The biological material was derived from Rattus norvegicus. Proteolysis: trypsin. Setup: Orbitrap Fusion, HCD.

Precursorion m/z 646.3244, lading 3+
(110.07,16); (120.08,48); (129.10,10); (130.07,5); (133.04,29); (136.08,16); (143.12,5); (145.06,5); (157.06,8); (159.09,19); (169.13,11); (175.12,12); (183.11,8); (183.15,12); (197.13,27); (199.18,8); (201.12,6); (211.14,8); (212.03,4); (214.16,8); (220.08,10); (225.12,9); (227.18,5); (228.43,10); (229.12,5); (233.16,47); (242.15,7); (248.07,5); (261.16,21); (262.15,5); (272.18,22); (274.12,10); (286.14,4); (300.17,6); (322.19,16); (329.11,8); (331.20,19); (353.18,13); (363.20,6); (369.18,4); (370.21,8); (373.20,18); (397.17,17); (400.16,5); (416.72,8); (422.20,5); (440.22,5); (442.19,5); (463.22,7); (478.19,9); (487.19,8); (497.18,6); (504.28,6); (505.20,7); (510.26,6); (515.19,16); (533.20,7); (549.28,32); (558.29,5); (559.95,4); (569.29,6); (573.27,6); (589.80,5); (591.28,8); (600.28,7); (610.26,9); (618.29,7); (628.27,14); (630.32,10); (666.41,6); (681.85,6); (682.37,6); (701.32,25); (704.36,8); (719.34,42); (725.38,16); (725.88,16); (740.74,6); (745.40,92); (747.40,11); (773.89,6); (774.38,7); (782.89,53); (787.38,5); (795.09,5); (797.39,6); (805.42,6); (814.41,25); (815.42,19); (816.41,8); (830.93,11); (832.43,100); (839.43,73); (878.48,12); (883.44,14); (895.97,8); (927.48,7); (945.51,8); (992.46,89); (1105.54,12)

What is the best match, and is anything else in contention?
1) QIQSFDIIC(+57.02)SPVWTSR (99%)

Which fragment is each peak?
y1+ (175.12); y2+ (262.15); y3+ (363.20); y4+ (549.28); y6+ (745.40); y6++ (373.20); y7++ (416.72); y8+ (992.46); b2+ (242.15); b3+ (370.21); b6+ (719.34); b7+ (832.43); b8+ (945.51); b9+ (1105.54); b2-NH3+ (225.12); b3-NH3+ (353.18); b4-NH3+ (440.22); b6-H2O+ (701.32); b7-H2O+ (814.41); b8-H2O+ (927.48); a2+ (214.16); int(PV-CO) (169.13); int(PV) (197.13); int(II-CO) (199.18); int(DI-CO) (201.12); int(C(+57.02)S-CO) (220.08); int(II) (227.18); int(DI) (229.12); int(C(+57.02)S) (248.07); int(IC(+57.02)) (274.12); int(SFDI) (463.22); int(QSFD) (478.19); imm F (120.08); imm C(cam) (133.04); imm W (159.09)

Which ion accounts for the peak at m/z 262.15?
Ion y2+ is the peak at m/z 262.15: the last 2 residues (SR), charge 1+.

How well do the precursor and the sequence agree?
Theoretical m/z 646.3244; mass error 0.0 ppm.

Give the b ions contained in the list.
b2, b3, b6, b7, b8 and b9.